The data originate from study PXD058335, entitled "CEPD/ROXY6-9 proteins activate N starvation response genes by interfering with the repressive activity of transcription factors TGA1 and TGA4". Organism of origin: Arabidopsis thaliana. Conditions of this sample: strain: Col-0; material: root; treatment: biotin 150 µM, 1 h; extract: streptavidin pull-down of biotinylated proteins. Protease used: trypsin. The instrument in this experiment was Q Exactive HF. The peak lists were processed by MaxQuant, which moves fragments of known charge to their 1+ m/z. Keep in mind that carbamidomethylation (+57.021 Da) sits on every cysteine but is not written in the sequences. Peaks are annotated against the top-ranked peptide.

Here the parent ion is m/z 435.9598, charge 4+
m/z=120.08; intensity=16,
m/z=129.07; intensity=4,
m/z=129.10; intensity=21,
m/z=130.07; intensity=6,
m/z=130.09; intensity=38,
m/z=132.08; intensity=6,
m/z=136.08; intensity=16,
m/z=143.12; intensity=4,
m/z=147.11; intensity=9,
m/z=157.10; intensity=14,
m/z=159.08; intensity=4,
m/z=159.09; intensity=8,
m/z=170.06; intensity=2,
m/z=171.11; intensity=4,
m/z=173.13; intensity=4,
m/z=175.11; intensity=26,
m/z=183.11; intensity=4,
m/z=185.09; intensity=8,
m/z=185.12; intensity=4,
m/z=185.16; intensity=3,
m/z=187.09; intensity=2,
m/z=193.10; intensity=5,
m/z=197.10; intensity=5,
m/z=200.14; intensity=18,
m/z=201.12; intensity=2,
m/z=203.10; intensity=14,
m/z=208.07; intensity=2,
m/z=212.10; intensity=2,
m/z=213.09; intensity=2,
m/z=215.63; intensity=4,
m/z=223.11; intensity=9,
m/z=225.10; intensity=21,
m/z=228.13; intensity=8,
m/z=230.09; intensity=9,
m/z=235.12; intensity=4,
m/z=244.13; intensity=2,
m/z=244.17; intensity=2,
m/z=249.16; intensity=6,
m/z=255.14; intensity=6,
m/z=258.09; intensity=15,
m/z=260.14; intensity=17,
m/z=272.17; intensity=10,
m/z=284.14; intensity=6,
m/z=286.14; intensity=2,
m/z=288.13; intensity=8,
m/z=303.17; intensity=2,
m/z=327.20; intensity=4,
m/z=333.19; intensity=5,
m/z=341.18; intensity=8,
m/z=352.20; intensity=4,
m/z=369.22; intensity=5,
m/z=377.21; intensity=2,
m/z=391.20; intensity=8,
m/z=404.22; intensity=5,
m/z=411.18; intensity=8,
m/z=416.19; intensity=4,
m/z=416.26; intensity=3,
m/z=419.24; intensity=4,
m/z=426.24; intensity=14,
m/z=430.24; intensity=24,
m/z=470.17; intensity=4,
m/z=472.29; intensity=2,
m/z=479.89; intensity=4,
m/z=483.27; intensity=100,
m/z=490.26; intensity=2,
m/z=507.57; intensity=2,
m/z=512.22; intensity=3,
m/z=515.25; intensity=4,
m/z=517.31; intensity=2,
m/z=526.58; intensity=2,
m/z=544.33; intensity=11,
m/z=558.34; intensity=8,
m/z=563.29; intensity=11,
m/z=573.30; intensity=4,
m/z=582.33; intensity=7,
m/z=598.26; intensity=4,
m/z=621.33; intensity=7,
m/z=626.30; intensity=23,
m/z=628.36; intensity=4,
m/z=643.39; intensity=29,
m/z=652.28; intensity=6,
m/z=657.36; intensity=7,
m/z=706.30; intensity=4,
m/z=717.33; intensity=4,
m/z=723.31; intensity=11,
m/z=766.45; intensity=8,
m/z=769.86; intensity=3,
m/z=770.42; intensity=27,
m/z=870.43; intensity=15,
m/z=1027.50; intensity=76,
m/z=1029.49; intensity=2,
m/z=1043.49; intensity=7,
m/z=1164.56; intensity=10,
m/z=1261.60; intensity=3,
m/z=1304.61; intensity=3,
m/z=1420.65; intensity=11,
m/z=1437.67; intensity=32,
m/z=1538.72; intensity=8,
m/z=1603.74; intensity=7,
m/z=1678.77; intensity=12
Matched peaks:
mz,ion
147.11,y1 +K
333.19,y2 +W
430.24,y3 +P
215.63,y3²⁺
558.34,y4 +K
770.42,y6 +PD
1027.50,y8 +PC
1164.56,y9 +H
626.30,y10²⁺ +S
1437.67,y11 +W
479.89,y11³⁺
1538.72,y12 +T
769.86,y12²⁺
203.10,b2 +TT
129.10,y1-H2O
130.09,y1-NH3
1420.65,y11-NH3
185.09,b2-H2O
286.14,b3-H2O
175.11,a2
341.18,internal PDK
411.18,internal WSH
470.17,internal PCPD
512.22,internal TWSH
598.26,internal PCPDK
159.09,W immonium
Rank 1: TTTWSHPCPDKPWK
Posterior probability: 99%
Also possible: none found
PTMs: only the fixed ones
Elemental formula: C79H113N21O22S
Calculated monoisotopic mass: 1739.8090 Da
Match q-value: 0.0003